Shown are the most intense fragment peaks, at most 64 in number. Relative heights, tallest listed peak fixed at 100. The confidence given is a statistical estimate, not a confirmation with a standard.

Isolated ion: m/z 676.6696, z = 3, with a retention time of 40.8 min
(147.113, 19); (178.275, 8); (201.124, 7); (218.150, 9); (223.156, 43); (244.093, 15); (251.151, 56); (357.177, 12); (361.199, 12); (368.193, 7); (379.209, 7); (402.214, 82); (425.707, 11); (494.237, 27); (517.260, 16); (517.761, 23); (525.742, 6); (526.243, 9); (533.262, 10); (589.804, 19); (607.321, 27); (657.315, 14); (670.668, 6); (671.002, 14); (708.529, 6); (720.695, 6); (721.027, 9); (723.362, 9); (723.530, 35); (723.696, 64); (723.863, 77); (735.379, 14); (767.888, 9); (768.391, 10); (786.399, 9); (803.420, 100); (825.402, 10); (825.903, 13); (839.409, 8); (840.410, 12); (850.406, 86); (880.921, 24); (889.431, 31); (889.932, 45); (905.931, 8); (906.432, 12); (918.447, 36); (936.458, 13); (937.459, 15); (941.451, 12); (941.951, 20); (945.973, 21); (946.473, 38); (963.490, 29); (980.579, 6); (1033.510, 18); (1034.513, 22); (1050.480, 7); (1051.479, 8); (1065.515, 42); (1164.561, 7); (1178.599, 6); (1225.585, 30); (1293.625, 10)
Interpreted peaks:
y1 +K	147.113
y2 +A	218.150
y7	803.420
y7(2+)	402.214
y8 +D	918.447
y9 +F	1065.515
y9(2+)	533.262
y10 +I	1178.599
y10(2+)	589.804
y11 +D	1293.625
y13(2+) +LQ	767.888
y14(2+) +D	825.402
y15(2+) +Q	889.431
y16(2+) +L	945.973
b2 +HL	251.151
b3 +Q	379.209
b4 +D	494.237
b5 +L	607.321
b6 +Q	735.379
b6(2+)	368.193
b7 +D	850.406
b7(2+)	425.707
b8 +I	963.490
b10 +FD	1225.585
b14(2+)	840.410
b15(2+) +M	905.931
b16(2+) +A	941.451
y2-NH3	201.124
y7-NH3	786.399
y15-NH3(2+)	880.921
y16-NH3(2+)	937.459
b3-H2O	361.199
a2	223.156
precursor-H2O(3+)	670.668
precursor-NH3(3+)	671.002
internal-QD	244.093
internal-LQD	357.177
internal-PSRNMA	657.315
y13(2+)+i	768.391
y14(2+)+i	825.903
y15(2+)+i	889.932
b15(2+)+i	906.432
b16(2+)+i	941.951
y16(2+)+i	946.473
Peptide candidates:
  HLQDLQDIFDPSRNMAK, 50%
  HLQDLQDLFDPSRNMAK, 50%
These differ only by I and L, which have the same mass.
Apparently also in the isolation window: IGDWQHAQNIMDQMPPYYAASHK (4+, m/z 676.06): y7 839.409, y8 936.458, y9 1033.510, b9 1050.480

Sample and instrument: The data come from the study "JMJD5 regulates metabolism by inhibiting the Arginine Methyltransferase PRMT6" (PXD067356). The study covers Homo sapiens and Mus musculus. Sample details: genotype: JMJD5 catalytically dead mutant. Digestion: trypsin. The peptide ions were fragmented by HCD; the mass spectrometer was Orbitrap Fusion Lumos.